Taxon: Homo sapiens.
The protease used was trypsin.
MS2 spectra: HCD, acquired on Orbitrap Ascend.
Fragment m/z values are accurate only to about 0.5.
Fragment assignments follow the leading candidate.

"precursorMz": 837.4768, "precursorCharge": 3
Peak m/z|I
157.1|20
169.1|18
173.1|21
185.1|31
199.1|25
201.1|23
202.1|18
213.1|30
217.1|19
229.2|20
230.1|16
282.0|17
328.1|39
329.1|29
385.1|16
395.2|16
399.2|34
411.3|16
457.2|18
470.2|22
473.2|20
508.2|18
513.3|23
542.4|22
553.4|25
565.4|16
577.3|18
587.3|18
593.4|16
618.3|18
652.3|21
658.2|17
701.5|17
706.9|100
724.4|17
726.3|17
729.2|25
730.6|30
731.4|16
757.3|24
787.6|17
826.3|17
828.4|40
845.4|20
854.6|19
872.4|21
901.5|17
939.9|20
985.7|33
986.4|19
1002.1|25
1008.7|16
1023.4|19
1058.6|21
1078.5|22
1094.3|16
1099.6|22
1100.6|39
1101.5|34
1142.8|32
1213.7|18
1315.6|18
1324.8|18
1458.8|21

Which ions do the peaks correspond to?
185.1 y1 +R(+10.01)
553.4 y5
854.6 y8 +TSL
1324.8 y12
845.4 y15 2+ +DIH
1002.1 y18 2+ +TVL
1058.6 y19 2+ +L
1094.3 y20 2+ +A
1142.8 y21 2+ +P
395.2 b4
508.2 b5 +L
1078.5 y10-NH3
199.1 a2

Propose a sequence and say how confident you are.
{"LLPALTVLDIHDNQLTSLPSAIR(+10.01)": "confident"}

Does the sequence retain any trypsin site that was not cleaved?
The peptide contains none.

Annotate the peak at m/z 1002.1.
That peak, m/z 1002.1, is y18 2+: the last 18 residues (TVLDIHDNQLTSLPSAIR), charge 2+.

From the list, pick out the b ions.
b4 and b5.